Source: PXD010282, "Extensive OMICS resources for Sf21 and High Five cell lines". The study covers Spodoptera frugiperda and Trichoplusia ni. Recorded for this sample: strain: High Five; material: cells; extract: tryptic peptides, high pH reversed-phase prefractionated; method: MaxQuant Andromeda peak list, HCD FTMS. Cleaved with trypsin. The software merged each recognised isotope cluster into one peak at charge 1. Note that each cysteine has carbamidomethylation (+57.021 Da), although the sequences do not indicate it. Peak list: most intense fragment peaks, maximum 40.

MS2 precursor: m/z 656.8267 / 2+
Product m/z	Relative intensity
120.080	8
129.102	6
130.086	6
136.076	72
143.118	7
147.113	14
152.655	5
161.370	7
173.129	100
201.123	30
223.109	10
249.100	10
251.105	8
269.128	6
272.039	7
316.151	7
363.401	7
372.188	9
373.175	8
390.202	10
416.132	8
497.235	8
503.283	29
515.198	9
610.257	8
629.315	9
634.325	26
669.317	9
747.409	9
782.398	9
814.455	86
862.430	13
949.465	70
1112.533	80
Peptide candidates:
1) SLYSDLMIQDK (confidence 0.99)
Molecular formula: C57H93N13O20S; Share of listed intensity explained: 72%; Residues whose order the peaks leave open: S1-L2, Q9-D10
Annotated peaks: y1-18 = 129.102 | y1-17 = 130.086 | imm(Y) = 136.076 | y1 = 147.113 | a2 = 173.129 | b2 = 201.123 | YS-28 internal = 223.109 | YS internal = 251.105 | SDL internal = 316.151 | y3-18 = 372.188 | y3-17 = 373.175 | y3 = 390.202 | y4 = 503.283 | y5 = 634.325 | y6 = 747.409 | y7 = 862.430 | y8 = 949.465 | y9 = 1112.533